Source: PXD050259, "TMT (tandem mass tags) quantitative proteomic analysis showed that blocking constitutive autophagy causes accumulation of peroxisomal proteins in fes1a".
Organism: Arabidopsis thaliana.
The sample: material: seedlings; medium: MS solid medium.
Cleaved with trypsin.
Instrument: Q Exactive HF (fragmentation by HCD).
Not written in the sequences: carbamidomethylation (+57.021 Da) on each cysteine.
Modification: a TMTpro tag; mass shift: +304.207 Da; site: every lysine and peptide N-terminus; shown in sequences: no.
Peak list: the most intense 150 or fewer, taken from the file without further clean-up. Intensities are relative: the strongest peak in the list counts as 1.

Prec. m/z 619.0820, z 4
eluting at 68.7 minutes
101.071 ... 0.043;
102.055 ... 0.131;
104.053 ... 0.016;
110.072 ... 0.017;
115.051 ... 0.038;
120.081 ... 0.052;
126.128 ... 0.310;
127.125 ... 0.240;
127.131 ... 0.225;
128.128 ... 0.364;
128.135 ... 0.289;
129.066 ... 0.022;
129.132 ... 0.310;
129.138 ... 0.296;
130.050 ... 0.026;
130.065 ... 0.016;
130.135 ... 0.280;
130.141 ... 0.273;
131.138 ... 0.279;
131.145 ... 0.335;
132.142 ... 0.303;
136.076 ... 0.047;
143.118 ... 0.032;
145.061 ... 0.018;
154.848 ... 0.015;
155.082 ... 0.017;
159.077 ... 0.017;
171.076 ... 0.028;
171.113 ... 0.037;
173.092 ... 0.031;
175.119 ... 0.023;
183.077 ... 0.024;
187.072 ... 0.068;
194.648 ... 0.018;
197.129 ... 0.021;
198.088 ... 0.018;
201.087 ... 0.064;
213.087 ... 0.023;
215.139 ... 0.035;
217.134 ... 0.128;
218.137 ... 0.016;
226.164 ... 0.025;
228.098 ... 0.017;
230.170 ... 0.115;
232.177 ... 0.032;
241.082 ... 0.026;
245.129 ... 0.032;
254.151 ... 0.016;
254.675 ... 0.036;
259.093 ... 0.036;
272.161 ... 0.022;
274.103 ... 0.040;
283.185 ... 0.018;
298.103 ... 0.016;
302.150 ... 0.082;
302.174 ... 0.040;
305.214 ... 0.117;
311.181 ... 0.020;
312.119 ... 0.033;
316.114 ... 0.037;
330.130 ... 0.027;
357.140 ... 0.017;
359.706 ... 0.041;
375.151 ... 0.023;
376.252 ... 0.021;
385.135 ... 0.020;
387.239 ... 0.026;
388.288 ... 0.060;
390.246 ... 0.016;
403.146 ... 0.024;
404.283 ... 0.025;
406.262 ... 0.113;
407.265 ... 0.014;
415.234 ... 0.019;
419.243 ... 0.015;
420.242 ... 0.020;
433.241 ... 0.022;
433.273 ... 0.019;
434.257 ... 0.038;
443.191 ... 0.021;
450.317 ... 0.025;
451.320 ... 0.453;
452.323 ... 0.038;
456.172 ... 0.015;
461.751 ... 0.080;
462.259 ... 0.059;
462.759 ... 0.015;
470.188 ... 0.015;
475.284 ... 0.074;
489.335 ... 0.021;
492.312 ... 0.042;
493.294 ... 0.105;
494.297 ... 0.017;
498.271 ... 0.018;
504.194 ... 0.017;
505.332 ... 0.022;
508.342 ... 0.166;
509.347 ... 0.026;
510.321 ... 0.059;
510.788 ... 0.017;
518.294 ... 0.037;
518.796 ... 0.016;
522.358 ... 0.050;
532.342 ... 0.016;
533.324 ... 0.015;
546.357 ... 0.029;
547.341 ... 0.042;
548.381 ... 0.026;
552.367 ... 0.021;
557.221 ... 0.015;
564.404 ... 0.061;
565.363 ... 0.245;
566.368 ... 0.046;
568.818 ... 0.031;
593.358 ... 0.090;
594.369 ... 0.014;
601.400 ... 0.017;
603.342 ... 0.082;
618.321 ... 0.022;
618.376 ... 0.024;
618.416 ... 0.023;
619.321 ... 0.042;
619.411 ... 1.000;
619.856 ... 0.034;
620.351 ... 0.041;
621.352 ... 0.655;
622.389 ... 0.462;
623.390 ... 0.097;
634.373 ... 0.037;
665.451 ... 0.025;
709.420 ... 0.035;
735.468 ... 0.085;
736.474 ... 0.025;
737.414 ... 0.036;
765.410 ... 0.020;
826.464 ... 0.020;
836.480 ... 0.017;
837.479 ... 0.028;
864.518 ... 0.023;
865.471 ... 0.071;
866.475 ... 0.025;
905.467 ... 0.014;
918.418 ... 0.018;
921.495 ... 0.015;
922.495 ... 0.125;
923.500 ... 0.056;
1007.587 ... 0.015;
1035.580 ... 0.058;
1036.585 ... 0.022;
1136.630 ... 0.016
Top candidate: TSQPFGLTSGEEAELGGGK
Reliability: 99%
Chemical formula: C95[13C]14H175N23[15N]4O37
Calculated monoisotopic mass: 2472.2993 Da
Mass error: -0.2 ppm
Matched intensity: 73%
Order taken from the database: P4-F5, S9-A13
Peaks accounted for: 101.07 is imm(Q); 102.06 is imm(E); 115.05 is internal GG; 120.08 is imm(F); 126.13 is tag reporter; 127.13 is tag reporter; 127.13 is tag reporter; 128.13 is tag reporter; 128.14 is tag reporter; 129.13 is tag reporter; 129.14 is tag reporter; 130.14 is tag reporter; 130.14 is tag reporter; 131.14 is tag reporter; 131.15 is tag reporter; 132.14 is tag reporter; 143.12 is internal GL-CO; 145.06 is internal SG; 159.08 is internal GE-CO; 171.11 is internal GL; 173.09 is internal EA-CO; 183.08 is internal EA-H2O; 187.07 is internal GE; 197.13 is internal LT-H2O; 201.09 is internal EA; 215.14 is internal LT; 217.13 is internal PF-CO; 218.14 is internal PF-CO isotope; 226.16 is y1²⁺; 241.08 is internal EE-H2O; 245.13 is internal PF; 254.15 is internal GLT-H2O; 254.68 is y2²⁺; 259.09 is internal EE; 272.16 is internal GLT; 274.10 is internal SGE; 283.19 is y3²⁺; 298.10 is internal GEE-H2O; 302.15 is internal PFG; 305.21 is whole tag; 312.12 is internal EEA-H2O; 316.11 is internal GEE; 330.13 is internal EEA; 375.15 is internal TSGE; 403.15 is internal SGEE; 406.26 is b1; 407.27 is b1 isotope; 415.23 is internal PFGL; 451.32 is y1; 452.32 is y1 isotope; 475.28 is b2-H2O; 493.29 is b2; 494.30 is b2 isotope; 508.34 is y2; 509.35 is y2 isotope; 565.36 is y3; 566.37 is y3 isotope; 593.36 is a3; 603.34 is b3-H2O; 621.35 is b3; 622.39 is y4; 623.39 is y4 isotope; 735.47 is y5; 736.47 is y5 isotope; 837.48 is a5; 864.52 is y6; 865.47 is b5; 866.48 is b5 isotope; 905.47 is b6-NH3; 922.50 is b6; 923.50 is b6 isotope; 1007.59 is a7; 1035.58 is b7; 1036.59 is b7 isotope; 1136.63 is b8